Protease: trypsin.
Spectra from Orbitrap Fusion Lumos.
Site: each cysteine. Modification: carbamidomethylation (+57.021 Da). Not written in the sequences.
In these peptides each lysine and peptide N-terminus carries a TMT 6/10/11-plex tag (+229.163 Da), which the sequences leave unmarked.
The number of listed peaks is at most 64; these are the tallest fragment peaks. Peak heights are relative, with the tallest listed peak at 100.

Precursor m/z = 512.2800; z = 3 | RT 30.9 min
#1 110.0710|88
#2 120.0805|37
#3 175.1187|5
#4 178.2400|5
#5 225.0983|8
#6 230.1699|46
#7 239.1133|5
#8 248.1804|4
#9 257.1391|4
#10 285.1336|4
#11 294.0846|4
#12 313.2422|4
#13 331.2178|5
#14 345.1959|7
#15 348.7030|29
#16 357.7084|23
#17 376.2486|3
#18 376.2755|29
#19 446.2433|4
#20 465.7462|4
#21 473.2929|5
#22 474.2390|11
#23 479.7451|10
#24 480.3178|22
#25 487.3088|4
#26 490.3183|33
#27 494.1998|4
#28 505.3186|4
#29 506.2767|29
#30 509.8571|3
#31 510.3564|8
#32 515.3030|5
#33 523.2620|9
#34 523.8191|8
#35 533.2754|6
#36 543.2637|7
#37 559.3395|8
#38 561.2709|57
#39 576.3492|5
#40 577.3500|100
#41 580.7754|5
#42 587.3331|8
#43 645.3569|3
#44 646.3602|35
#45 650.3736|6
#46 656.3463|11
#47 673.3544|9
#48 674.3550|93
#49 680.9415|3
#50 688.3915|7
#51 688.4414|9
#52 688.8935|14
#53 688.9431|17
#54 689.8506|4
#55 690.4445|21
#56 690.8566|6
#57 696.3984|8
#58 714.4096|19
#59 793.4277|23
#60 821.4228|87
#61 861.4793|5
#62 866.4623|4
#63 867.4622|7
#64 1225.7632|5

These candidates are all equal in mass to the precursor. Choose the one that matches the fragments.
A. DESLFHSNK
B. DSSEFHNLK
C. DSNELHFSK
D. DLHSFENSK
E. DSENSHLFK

DESLFHSNK, labeled A. The counts of b and y ions that match are 13 for A, 2 for B, 2 for C, 4 for D and 3 for E.

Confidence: secure
Interpreted peaks: immonium H (110.0710) | immonium F (120.0805) | int(HS) (225.0983) | cleaved tag (230.1699) | int(FH-CO) (257.1391) | int(FH) (285.1336) | b1 (345.1959) | y4-H2O++ (348.7030) | y4++ (357.7084) | y1 (376.2755) | a2 (446.2433) | y2-NH3 (473.2929) | b2 (474.2390) | b6++ (479.7451) | y2 (490.3183) | precursor-H2O+++ (506.2767) | b7++ (523.2620) | a3 (533.2754) | b3-H2O (543.2637) | y3-H2O (559.3395) | b3 (561.2709) | y3 (577.3500) | a4 (646.3602) | b4-H2O (656.3463) | b4 (674.3550) | y4-H2O (696.3984) | y4 (714.4096) | a5 (793.4277) | b5 (821.4228) | y5 (861.4793)